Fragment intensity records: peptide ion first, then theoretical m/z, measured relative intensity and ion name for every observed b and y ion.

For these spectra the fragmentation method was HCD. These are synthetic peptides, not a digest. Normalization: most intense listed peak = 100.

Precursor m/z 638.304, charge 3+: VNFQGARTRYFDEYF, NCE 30
166.086	62	y1+
214.119	15	b2+
329.150	10	y2+
361.187	3	b3+
515.781	2	b9++
670.847	2	b11++
684.323	1	y10++
712.833	7	y11++
728.360	44	b12++
776.863	14	y12++
792.881	100	b13++
850.397	47	y13++
874.413	35	b14++
907.418	41	y14++

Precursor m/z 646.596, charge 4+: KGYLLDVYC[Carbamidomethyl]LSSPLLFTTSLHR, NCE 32
175.119	20	y1+
312.178	12	y2+
345.695	5	b6++
425.262	5	y3+
462.271	7	b4+
487.775	7	y8++
512.294	11	y4+
575.355	13	b5+
592.843	62	y10++
613.342	30	y5+
636.359	20	y11++
679.875	21	y12++
690.382	48	b6+
714.389	52	y6+
736.417	15	y13++
789.451	100	b7+
816.432	12	y14++
861.458	99	y7+
952.514	47	b8+
974.542	42	y8+
1087.626	14	y9+
1112.544	19	b9+
1184.679	36	y10+
1271.711	11	y11+
1358.743	14	y12+

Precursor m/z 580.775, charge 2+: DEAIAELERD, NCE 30
134.045	1	y1+
245.077	69	b2+
290.146	5	y2+
316.114	82	b3+
419.188	7	y3+
429.198	9	b4+
500.235	2	b5+
532.273	15	y4+
629.278	1	b6+
661.315	28	y5+
732.352	100	y6+
845.436	30	y7+
916.473	25	y8+

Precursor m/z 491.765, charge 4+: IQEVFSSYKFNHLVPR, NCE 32
175.119	9	y1+
242.150	20	b2+
272.172	45	y2+
311.195	10	y5++
368.217	2	y6++
371.193	7	b3+
371.240	41	y3+
420.900	1	y10+++
441.751	8	y7++
449.910	12	y11+++
470.261	2	b4+
484.324	41	y4+
498.933	29	y12+++
505.798	26	y8++
531.956	7	y13+++
574.970	4	y14+++
587.330	27	y9++
621.383	17	y5+
630.846	46	y10++
674.362	100	y11++
735.426	18	y6+
747.896	100	y12++
797.430	26	y13++
861.952	5	y14++
882.494	29	y7+
1010.589	9	y8+
1173.653	2	y9+

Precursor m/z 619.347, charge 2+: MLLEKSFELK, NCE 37
147.113	56	y1+
245.132	100	b2+
260.197	60	y2+
358.216	21	b3+
376.221	6	y6++
389.239	13	y3+
440.742	4	y7++
487.258	6	b4+
497.284	17	y8++
536.308	21	y4+
553.826	12	y9++
623.340	56	y5+
702.385	6	b6+
751.435	54	y6+
880.477	54	y7+
978.496	8	b8+
993.562	65	y8+
1106.646	15	y9+

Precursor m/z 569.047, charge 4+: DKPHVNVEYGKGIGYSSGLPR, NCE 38
136.589	3	y2++
175.119	27	y1+
239.624	8	b4++
244.129	10	b2+
265.158	3	y5++
272.172	68	y2+
289.158	7	b5++
341.182	3	b3+
346.180	33	b6++
385.256	18	y3+
395.714	8	b7++
423.219	2	b11+++
442.277	93	y4+
452.242	2	y13+++
460.235	13	b8++
478.241	45	b4+
529.309	100	y5+
541.767	5	b9++
567.817	10	y11++
577.309	18	b5+
596.328	9	y12++
599.316	3	y17+++
616.341	96	y6+
630.311	5	b18+++
634.325	3	b11++
645.002	3	y18+++
662.836	5	b12++
677.353	8	y19+++
677.859	9	y13++
691.352	18	b6+
719.378	3	b13++
742.381	9	y14++
747.889	2	b14++
779.405	24	y7+
790.421	11	b7+
791.915	4	y15++
829.420	3	b15++
836.426	93	y8+
848.936	5	y16++
898.471	3	y17++
919.463	13	b8+
949.510	16	y9+
1006.532	61	y10+
1082.526	7	b9+
1134.627	6	y11+
1139.548	8	b10+
1191.648	11	y12+
1354.711	6	y13+
1483.754	2	y14+

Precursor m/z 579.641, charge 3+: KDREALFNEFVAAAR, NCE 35
175.119	25	y1+
244.129	2	b2+
244.153	2	y5++
246.156	6	y2+
300.659	2	b5++
317.193	20	y3+
317.687	1	y6++
357.201	11	b6++
388.230	100	y4+
400.230	2	b3+
430.735	14	b7++
487.299	98	y5+
487.756	12	b8++
529.273	4	b4+
552.278	22	b9++
600.310	11	b5+
625.812	8	b10++
634.367	75	y6+
675.346	2	b11++
713.394	22	b6+
746.383	3	b13++
747.397	7	y13++
763.410	27	y7+
804.910	5	y14++
860.462	20	b7+
877.453	23	y8+
974.505	10	b8+
1024.521	4	y9+
1103.548	13	b9+
1250.616	1	b10+

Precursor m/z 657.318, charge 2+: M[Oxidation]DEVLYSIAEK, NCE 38
147.113	32	y1+
263.070	100	b2+
276.155	26	y2+
347.193	71	y3+
392.112	93	b3+
460.277	23	y4+
491.181	14	b4+
547.309	45	y5+
604.265	2	b5+
710.372	43	y6+
823.456	37	y7+
922.524	15	y8+
1051.567	5	y9+
1166.594	3	y10+

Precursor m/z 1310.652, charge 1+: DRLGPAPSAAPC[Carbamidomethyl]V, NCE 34
272.135	8	b2+
278.117	4	y2+
375.170	40	y3+
385.219	5	b3+
442.241	5	b4+
446.207	8	y4+
610.331	10	b6+
701.329	26	y7+
794.416	7	b8+
865.453	7	b9+
869.419	4	y9+
926.440	7	y10+
936.490	11	b10+
1039.524	4	y11+
1193.573	3	b12+
1195.625	100	y12+

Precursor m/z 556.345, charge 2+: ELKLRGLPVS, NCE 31
106.050	21	y1+
243.134	13	b2+
302.171	72	y3+
405.763	12	b7++
435.282	19	y8++
454.290	38	b8++
491.824	18	y9++
503.824	28	b9++
628.378	12	y6+
741.462	47	y7+
810.520	100	b7+
869.557	59	y8+
1006.641	13	b9+

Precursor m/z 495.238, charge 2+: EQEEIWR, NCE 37
175.119	67	y1+
258.108	4	b2+
361.198	100	y2+
474.282	55	y3+
603.325	50	y4+
732.367	82	y5+
860.426	3	y6+

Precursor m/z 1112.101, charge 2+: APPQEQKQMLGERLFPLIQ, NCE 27
169.097	13	b2+
260.160	7	y2+
470.297	47	y4+
523.251	13	b5+
617.366	7	y5+
651.310	13	b6+
779.405	13	b7+
877.456	27	b15++
982.525	33	b17++
1028.056	53	y17++
1039.067	100	b18++
1072.615	20	y9+
1076.583	73	y18++
1151.588	20	b10+
1185.699	13	y10+
1316.740	13	y11+
1444.798	20	y12+
1572.893	7	y13+
1700.952	7	y14+
1753.905	27	b15+

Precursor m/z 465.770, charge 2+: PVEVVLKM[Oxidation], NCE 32
166.053	66	y1+
197.128	83	b2+
294.148	100	y2+
326.171	80	b3+
407.232	67	y3+
425.239	54	b4+
506.301	36	y4+
524.308	25	b5+
605.369	26	y5+
637.392	6	b6+
734.412	57	y6+
833.480	23	y7+

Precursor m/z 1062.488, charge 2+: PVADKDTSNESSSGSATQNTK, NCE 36
197.128	86	b2+
248.160	33	y2+
268.166	53	b3+
362.203	88	y3+
383.193	100	b4+
490.262	34	y4+
511.287	32	b5+
591.310	67	y5+
626.314	33	b6+
662.347	39	y6+
806.400	49	y8+
893.432	47	y9+
980.464	43	y10+
1067.496	74	y11+
1196.539	42	y12+
1310.582	31	y13+
1397.614	28	y14+
1498.662	49	y15+
1613.688	36	y16+